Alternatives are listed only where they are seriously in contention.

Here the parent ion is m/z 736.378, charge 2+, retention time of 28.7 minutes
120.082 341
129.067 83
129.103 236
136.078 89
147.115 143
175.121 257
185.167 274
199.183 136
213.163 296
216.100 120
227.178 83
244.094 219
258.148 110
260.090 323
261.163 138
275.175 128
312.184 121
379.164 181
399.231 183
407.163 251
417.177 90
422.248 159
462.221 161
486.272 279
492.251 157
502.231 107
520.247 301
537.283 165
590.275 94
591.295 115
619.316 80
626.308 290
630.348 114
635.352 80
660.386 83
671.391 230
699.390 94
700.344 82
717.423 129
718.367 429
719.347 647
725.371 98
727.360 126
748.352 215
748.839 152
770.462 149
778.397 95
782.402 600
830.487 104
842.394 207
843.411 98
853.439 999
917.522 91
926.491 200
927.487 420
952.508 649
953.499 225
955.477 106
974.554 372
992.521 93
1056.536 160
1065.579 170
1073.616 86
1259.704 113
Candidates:
  SGDFLVAGVGQEHR: 0.99
Modified residues: none
Molecular formula: C63H98N20O21
Calculated monoisotopic mass: 1470.7215 Da
Intensity explained: 38%
Cleavages seen: 9 of 13
Organism: Homo sapiens
Ions assigned:
y1 +R 175.121
y2 +H 312.184
y5 +GQE 626.308
y6 +V 725.371
y7 +G 782.402
y8 +A 853.439
y9 +V 952.508
y10 +L 1065.579
b3 +SGD 260.090
b4 +F 407.163
b5 +L 520.247
b6 +V 619.316
b5-H2O 502.231
a4 379.164
a5 492.251
Imm-F 120.082

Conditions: Organism: Homo sapiens. Sample conditions: strain: HK-2; material: cells; treatment: sodium oxalate. Digestion protease: trypsin. The instrument in this experiment was Q Exactive; ions were fragmented by HCD.